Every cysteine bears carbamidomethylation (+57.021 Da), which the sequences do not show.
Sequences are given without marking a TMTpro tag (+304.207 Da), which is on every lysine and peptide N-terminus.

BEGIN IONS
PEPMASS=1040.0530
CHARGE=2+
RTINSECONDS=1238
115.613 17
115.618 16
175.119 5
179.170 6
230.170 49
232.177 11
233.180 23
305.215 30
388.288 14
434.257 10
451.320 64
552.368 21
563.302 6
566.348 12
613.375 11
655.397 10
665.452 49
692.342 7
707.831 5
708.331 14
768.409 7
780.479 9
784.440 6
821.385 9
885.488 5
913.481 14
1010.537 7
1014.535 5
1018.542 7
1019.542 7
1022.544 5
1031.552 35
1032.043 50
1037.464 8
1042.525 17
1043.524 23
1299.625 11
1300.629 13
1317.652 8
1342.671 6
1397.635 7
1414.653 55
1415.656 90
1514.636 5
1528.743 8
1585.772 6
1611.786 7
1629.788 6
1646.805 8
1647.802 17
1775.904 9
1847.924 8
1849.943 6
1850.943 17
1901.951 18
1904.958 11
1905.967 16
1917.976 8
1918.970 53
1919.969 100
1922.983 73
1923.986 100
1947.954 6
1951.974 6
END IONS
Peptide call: GHREEEQEDLTK - 0.99
Intensity explained: 32%; Cleavages seen: 8 of 11; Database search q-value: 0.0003; From protein: SWI/SNF complex subunit SMARCC2 (SMARCC2, Q8TAQ2); Precursor neutral mass: 2078.091 Da; Order taken from the database: G1-R3, Q7-E8
Peak annotations: b9 M+1 (1415.656); y1 (451.320); b9 (1414.653); y3 (665.452); whole tag (305.215); y2 (552.368); b6 (1042.525); b5 (913.481); b8 M+1 (1300.629); b8 (1299.625); b3 (655.397); y4 (780.479); b9-NH3 (1397.635); b4 (784.440); a6 (1014.535); a5 (885.488); b9++ (707.831)

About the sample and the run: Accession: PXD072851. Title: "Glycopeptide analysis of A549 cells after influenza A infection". Sample details: organism: Homo sapiens; influenza A virus; strain: A549; material: cells; fraction: F13. Enzymatic digestion was performed using trypsin. Spectra were acquired by HCD fragmentation.